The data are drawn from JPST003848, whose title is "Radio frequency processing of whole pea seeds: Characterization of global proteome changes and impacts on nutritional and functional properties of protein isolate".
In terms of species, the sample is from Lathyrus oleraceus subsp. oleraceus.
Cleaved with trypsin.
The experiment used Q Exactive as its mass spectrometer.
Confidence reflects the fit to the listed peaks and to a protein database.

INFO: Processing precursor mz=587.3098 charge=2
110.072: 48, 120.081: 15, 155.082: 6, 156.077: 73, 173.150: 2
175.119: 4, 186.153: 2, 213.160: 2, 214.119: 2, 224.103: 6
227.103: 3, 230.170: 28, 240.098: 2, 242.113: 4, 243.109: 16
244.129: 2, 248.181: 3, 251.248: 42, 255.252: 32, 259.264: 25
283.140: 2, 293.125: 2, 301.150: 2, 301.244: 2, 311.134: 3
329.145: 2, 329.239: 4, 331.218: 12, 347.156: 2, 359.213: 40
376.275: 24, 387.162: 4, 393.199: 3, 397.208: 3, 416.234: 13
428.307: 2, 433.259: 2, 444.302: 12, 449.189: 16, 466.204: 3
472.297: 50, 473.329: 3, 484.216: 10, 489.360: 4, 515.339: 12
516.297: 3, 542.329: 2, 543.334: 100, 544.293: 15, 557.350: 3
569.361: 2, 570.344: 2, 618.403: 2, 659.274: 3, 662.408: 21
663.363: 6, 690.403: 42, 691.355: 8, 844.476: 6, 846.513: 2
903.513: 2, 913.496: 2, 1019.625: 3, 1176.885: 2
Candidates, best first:
  (tmt)-ELAFPGSSH (confidence 99%)
Modifications: a TMT 6/10/11-plex tag on the N-terminus; Error: +1.8 ppm; Matched intensity: 66%; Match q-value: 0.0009; Specificity: one end was not made by the enzyme
Annotated peaks:
156.077: y1
243.109: y2
387.162: y4
484.216: y5
359.213: b1
472.297: b2
543.334: b3
690.403: b4
844.476: b6
466.204: y5-H2O
913.496: b7-H2O
331.218: a1
444.302: a2
515.339: a3
662.408: a4
155.082: internal-PG
224.103: internal-PGS-H2O
242.113: internal-PGS
329.145: internal-PGSS
110.072: immonium H
120.081: immonium F
230.170: cleaved tag